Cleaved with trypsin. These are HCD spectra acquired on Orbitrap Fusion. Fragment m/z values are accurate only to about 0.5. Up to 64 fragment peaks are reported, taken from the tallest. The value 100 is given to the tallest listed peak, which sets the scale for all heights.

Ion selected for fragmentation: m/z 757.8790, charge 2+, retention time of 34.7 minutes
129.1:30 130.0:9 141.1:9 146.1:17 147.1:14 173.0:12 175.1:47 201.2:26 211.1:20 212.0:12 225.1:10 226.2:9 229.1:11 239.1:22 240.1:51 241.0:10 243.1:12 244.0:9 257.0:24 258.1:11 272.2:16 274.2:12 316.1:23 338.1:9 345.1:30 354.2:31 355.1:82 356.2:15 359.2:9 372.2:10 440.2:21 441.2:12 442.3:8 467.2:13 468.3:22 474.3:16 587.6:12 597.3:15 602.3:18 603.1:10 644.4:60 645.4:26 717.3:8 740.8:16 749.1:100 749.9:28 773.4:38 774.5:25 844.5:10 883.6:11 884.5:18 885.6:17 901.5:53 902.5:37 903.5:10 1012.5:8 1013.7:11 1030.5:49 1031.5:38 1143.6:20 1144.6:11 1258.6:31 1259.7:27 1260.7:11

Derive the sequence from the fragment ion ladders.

Precursor (2+) at m/z 757.8790: neutral mass 1513.743 Da.

Stepping through the y ions from the C-terminus, beginning from water plus a proton (19.018):
y1 175.1: +156.1 = R
y2 274.2: +99.1 = V
y3 345.1: +70.9 = A
y4 474.3: +129.2 = E
y6 644.4: +170.1 = a gap that may be A + V, or G + L/I (this step gives no order)
y7 773.4: +129.0 = E
y8 901.5: +128.1 = K/Q
y9 1030.5: +129.0 = E
y10 1143.6: +113.1 = L/I
y11 1258.6: +115.0 = D
Delta (MH+ - last y): 256.2 = tentatively K/Q + K/Q

The b series goes from the N-terminus, and its starting value is a proton (1.007):
b2 257.0: +256.0 = tentatively K/Q + K/Q
b3 372.2: +115.2 = D

From these steps alone: [gap 256.0]DLE(K/Q)E[gap 170.1]EAVR. Each L may be isoleucine.

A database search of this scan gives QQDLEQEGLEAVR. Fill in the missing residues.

QQ accounts for the 256.0 gap (calc. 256.117).
GL accounts for the 170.1 gap (calc. 170.106).
Whole peptide: calculated 1513.737 Da, measured 1513.743.

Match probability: 99%
Labelled peaks:
ion	m/z
y1	175.1
a2	229.1
b2-18	239.1
b2-17	240.1
b2	257.0
y2	274.2
y3	345.1
b3-18	354.2
b3-17	355.1
b3-17 iso1	356.2
b3	372.2
b4-18	467.2
b4-17	468.3
y4	474.3
b5-17	597.3
y6	644.4
y6 iso1	645.4
precursor-18(2+)	749.1
y7	773.4
y8	901.5
y8 iso1	902.5
y9-18	1012.5
y9	1030.5
y9 iso1	1031.5
y10	1143.6
y10 iso1	1144.6
y11	1258.6
y11 iso1	1259.7